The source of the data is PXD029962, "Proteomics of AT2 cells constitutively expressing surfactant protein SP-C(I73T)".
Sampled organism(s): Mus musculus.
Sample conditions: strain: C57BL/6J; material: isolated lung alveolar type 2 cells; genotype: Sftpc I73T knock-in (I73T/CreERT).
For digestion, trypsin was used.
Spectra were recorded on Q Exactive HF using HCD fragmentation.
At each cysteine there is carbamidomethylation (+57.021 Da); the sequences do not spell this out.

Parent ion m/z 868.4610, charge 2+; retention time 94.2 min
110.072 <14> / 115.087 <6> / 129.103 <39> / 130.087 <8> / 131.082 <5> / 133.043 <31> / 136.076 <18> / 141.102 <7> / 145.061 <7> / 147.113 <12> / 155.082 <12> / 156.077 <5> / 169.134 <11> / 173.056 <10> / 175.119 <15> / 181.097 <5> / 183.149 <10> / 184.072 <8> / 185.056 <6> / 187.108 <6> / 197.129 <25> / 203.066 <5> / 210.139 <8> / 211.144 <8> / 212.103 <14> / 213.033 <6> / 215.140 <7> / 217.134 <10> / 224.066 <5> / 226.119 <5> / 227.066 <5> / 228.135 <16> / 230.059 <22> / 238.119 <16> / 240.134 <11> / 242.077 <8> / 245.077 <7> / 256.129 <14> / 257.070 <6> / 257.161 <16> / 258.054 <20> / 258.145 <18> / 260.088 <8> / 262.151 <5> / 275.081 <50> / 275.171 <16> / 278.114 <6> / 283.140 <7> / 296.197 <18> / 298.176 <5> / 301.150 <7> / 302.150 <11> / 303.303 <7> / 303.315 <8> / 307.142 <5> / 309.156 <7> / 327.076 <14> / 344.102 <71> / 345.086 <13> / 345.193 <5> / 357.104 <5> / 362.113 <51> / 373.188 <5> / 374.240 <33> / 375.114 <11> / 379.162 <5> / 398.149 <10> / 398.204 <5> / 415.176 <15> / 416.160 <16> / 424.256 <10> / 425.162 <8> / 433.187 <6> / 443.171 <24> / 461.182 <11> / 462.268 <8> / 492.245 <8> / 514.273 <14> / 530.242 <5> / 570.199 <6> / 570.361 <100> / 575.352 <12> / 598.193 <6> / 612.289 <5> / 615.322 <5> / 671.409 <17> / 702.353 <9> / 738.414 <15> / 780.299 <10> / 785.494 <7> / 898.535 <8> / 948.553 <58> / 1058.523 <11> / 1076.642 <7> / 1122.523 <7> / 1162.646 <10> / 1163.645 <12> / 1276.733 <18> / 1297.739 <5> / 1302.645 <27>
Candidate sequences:
- CNSVLTYNLTPVVQK, 0.99
PTMs: only the fixed ones; Bond coverage: 10 of 14; Protein match: Lysosome-associated membrane glycoprotein 2 (Lamp2, P17047); Residues: 149-163; Protein's organism: Mus musculus; Measured neutral mass: 1734.907 Da
Ions assigned: 147.113 [y1]; 275.171 [y2]; 374.240 [y3]; 570.361 [y5]; 671.409 [y6]; 898.535 [y8]; 1162.646 [y10]; 275.081 [b2]; 362.113 [b3]; 461.182 [b4]; 129.103 [y1-H2O]; 130.087 [y1-NH3]; 257.161 [y2-H2O]; 258.145 [y2-NH3]; 257.070 [b2-H2O]; 258.054 [b2-NH3]; 344.102 [b3-H2O]; 345.086 [b3-NH3]; 443.171 [b4-H2O]; 133.043 [a1]; 433.187 [a4]; 283.140 [int(NSV-H2O)]; 296.197 [int(PVV)]; 298.176 [int(TPV)]; 301.150 [int(NSV)]; 379.162 [int(TYN)]; 424.256 [int(PVVQ)]; 492.245 [int(LTYN)]; 136.076 [imm Y]; 1163.645 [y10 13C]